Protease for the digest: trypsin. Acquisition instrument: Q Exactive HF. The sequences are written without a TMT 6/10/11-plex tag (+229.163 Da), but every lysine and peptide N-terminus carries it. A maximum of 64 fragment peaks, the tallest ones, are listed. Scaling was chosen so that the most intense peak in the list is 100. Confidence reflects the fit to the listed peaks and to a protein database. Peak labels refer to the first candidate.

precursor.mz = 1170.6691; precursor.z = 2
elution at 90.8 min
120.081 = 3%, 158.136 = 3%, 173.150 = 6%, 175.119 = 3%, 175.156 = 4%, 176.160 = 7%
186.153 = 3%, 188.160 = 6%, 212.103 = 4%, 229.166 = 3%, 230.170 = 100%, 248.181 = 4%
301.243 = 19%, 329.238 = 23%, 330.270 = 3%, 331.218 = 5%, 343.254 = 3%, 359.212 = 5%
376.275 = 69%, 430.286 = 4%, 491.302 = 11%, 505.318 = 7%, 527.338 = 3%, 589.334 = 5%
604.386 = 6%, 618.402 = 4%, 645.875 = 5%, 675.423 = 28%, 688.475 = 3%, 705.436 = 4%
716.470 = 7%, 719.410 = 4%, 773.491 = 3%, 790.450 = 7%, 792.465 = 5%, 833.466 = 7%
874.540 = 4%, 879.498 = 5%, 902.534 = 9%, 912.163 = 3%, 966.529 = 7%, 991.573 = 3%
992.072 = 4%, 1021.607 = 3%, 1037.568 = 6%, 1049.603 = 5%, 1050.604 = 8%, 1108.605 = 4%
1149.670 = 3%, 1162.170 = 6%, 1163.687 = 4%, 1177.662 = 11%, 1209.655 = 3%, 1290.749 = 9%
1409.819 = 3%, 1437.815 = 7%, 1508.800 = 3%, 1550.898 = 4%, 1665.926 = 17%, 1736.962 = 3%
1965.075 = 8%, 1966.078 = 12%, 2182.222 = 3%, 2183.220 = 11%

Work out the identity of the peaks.
376.275 y1, 491.302 y2, 604.386 y3, 675.423 y4, 790.450 y5, 1050.604 y7, 1163.687 y8, 991.573 y13(2+), 359.212 b1, 716.470 b2, 773.491 b3, 902.534 b4, 1049.603 b5, 1177.662 b6, 1290.749 b7, 645.875 b7(2+), 1437.815 b8, 719.410 b8(2+), 1550.898 b9, 1665.926 b10, 833.466 b10(2+), 1736.962 b11, 1965.075 b13, 331.218 a1, 688.475 a2, 874.540 a4, 1021.607 a5, 1149.670 a6, 1409.819 a8, 1162.170 prec-NH3(2+), 120.081 immonium F, 230.170 cleaved tag, 992.072 y13(2+)+i, 1966.078 b13+i

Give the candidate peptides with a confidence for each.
{"EKGEFQLFLDALDK": "99%"}